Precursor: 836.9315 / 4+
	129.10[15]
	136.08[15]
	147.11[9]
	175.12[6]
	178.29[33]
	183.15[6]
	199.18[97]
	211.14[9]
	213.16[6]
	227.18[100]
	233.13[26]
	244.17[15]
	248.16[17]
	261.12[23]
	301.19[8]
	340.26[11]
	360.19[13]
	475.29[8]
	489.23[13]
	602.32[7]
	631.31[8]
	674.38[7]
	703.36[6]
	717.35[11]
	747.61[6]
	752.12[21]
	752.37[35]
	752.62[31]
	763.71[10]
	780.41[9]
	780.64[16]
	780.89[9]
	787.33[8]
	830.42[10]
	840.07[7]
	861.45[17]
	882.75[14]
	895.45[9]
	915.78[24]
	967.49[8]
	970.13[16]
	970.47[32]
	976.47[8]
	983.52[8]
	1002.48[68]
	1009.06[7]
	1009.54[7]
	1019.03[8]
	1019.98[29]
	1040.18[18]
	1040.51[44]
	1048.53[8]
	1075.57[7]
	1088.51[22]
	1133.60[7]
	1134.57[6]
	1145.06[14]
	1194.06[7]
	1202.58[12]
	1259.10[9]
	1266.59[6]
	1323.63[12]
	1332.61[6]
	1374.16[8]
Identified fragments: y1 +K at 147.11; y2 +T at 248.16; y4 +QV at 475.29; y11++ at 631.31; y13++ +IE at 752.37; y14++ +G at 780.89; y17++ +YDL at 976.47; y18++ +S at 1019.98; y19++ +H at 1088.51; y20++ +L at 1145.06; y20+++ at 763.71; y21++ +D at 1202.58; y22++ +L at 1259.10; y23++ +E at 1323.63; y23+++ at 882.75; y24+++ +V at 915.78; y25+++ +Y at 970.13; y26+++ +P at 1002.48; y26++++ at 752.12; y27+++ +L at 1040.18; b2 +LI at 227.18; b3 +L at 340.26; y1-H2O at 129.10; y21-NH3++ at 1194.06; a2 at 199.18; int LP-CO at 183.15; int LP at 211.14; int PY-CO at 233.13; int PY at 261.12; int PYV at 360.19; int PYVE at 489.23; int PYVEL at 602.32; int PYVELD at 717.35; imm(Y) at 136.08; y25+++ isotope at 970.47; y27+++ isotope at 1040.51
Call: LILPYVELDLHSYDLGIENRDATNDQVTK 99%
Modifications: none | Elemental formula: C148H234N38O50 | Calculated monoisotopic mass: 3343.6936 Da | Share of listed intensity explained: 74% | Bond coverage: 17 of 28 | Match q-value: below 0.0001 | Protein match: Isocitrate dehydrogenase [NADP] cytoplasmic (Idh1, O88844) | Position in protein: 30-58

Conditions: The sample originates from Mus musculus. Adult mouse testis lysate in nondenaturing buffer; IP with anti-SMG6, anti-SMG7 or rabbit IgG on Dynabeads Protein G; washed; nanoLC (C18, 30 min gradient) Orbitrap MS with HCD data-dependent acquisition. Conditions of this sample: material: chromatoid body from testis; genotype: Smg6 germ-cell conditional knockout (Ngn3-Cre); extract: DDX4 immunoprecipitation (chromatoid body isolation). Cleaved with trypsin. Instrument: LTQ Orbitrap Elite, HCD.